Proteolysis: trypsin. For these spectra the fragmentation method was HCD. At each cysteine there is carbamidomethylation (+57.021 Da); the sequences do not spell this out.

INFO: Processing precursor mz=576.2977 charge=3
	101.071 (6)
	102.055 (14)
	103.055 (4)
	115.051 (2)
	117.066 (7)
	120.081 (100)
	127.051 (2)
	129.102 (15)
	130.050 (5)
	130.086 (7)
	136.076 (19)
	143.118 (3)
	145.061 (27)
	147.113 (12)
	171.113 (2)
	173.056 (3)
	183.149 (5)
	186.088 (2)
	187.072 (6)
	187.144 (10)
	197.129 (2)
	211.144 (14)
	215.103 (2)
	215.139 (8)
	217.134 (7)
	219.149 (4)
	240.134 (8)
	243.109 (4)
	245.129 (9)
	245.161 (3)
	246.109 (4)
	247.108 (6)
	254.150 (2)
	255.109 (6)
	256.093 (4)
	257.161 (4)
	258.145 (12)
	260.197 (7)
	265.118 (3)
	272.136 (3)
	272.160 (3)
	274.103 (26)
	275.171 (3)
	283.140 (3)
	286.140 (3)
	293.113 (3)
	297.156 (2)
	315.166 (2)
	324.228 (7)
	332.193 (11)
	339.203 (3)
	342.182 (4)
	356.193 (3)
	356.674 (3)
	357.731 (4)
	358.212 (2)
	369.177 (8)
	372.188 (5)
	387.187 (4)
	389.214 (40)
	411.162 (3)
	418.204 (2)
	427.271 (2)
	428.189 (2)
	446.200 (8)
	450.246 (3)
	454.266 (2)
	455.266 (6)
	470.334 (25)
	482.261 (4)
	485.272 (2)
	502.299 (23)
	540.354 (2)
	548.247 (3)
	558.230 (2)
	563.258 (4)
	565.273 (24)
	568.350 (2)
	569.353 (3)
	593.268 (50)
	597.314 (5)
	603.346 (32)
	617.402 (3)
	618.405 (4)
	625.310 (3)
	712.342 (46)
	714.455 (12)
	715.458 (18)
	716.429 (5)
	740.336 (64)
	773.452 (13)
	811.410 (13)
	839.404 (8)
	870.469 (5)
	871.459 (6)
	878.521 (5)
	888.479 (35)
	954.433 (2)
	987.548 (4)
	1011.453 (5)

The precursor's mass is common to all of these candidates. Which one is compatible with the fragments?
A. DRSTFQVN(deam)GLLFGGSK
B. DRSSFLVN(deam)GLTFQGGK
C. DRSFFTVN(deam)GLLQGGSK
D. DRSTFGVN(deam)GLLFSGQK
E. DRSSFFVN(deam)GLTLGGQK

(E)
Count the b and y ions that match: 2 for A, 5 for B, 2 for C, 4 for D and 17 for E.

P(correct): 0.99
Peak identities:
120.081  imm. F
740.336  b6
593.268  b5
712.342  a6
389.214  y4
888.479  y9
603.346  y6
145.061  internal N(deam)G-CO
565.273  a5
502.299  y5
129.102  y1-H2O
811.410  a7
773.452  y8
147.113  y1
258.145  y2-NH3
332.193  y3
187.144  internal LT-CO
839.404  b7
215.139  internal LT
446.200  b4
130.086  y1-NH3
871.459  y9-NH3
255.109  b2-NH3
101.071  imm. Q
870.469  y9-H2O
1011.453  b9
372.188  y4-NH3
716.429  y7
257.161  y2-H2O
243.109  internal GGQ
987.548  y10
387.187  internal N(deam)GLT
272.136  b2
275.171  y2
272.160  internal GLT
173.056  internal N(deam)G
143.118  internal GL-CO
286.140  internal N(deam)GL
356.193  internal LGGQ
171.113  internal GL
115.051  internal GG
485.272  y5-NH3
197.129  internal LT-H2O
428.189  b4-H2O
186.088  internal GQ
418.204  a4
315.166  y3-NH3
954.433  b8
254.150  internal GLT-H2O
215.103  internal VN(deam)